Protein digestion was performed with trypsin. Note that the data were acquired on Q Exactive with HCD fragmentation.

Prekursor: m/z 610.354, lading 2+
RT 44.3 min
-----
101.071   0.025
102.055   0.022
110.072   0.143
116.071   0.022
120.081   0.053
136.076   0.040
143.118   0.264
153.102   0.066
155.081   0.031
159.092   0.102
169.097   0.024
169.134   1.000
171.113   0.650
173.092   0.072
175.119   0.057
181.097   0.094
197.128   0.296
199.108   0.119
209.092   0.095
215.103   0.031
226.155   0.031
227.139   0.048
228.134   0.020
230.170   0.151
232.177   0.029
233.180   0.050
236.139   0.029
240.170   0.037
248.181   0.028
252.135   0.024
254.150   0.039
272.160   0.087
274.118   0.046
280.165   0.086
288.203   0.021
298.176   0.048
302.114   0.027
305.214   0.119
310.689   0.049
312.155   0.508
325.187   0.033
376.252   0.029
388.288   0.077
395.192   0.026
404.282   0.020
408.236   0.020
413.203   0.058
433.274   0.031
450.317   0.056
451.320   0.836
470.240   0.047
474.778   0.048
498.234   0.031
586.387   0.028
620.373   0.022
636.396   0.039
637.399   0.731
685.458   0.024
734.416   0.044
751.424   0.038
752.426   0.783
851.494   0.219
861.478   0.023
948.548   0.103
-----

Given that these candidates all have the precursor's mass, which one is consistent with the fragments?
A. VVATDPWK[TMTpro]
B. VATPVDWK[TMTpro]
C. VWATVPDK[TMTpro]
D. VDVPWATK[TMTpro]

B, sequence VATPVDWK[TMTpro].

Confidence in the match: very high, 99%
Ion assignments: 451.320 y1, 637.399 y2, 752.426 y3, 851.494 y4, 948.548 y5, 474.778 y5++, 171.113 b2, 272.160 b3, 620.373 y2-NH3, 734.416 y3-H2O, 153.102 b2-H2O, 254.150 b3-H2O, 143.118 a2, 155.081 AT-H2O internal, 169.134 PV-CO internal, 173.092 AT internal, 181.097 TP-H2O internal, 197.128 PV internal, 199.108 TP internal, 215.103 VD internal, 274.118 DW-CO internal, 280.165 TPV-H2O internal, 298.176 TPV internal, 302.114 DW internal, 312.155 PVD internal, 413.203 TPVD internal, 498.234 PVDW internal, 159.092 W immonium, 305.214 intact tag